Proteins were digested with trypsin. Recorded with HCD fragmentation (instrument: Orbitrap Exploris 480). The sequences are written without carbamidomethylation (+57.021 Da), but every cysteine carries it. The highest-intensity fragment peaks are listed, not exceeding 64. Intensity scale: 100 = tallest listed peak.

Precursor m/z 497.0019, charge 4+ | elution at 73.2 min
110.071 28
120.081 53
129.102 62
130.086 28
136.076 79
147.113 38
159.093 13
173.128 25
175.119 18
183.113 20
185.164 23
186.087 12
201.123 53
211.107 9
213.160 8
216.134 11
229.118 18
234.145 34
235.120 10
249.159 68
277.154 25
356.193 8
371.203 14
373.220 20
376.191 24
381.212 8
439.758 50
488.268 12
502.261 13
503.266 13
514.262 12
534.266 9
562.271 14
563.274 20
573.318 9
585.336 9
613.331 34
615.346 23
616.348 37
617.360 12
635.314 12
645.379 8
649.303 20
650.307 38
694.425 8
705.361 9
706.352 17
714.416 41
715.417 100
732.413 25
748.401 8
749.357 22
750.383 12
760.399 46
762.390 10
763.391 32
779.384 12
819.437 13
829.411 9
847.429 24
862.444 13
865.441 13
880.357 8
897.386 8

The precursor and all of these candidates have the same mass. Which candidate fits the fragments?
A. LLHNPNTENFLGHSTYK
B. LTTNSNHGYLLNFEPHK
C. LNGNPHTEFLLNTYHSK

The answer is LNGNPHTEFLLNTYHSK, option C.

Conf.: 0.99
Marked peaks:
110.071,imm. H
120.081,imm. F
129.102,y1-H2O
130.086,y1-NH3
136.076,imm. Y
147.113,y1
211.107,b2-NH3
216.134,y2-H2O
234.145,y2
371.203,y3
488.268,y8(2+)
534.266,y4
635.314,y5
749.357,y6
862.444,y7
Probable second peptide in the scan: DLREVFSK [z=2] - b2 229.118, y3 381.212, b4 514.262, b5 613.331, b6 760.399, b7 847.429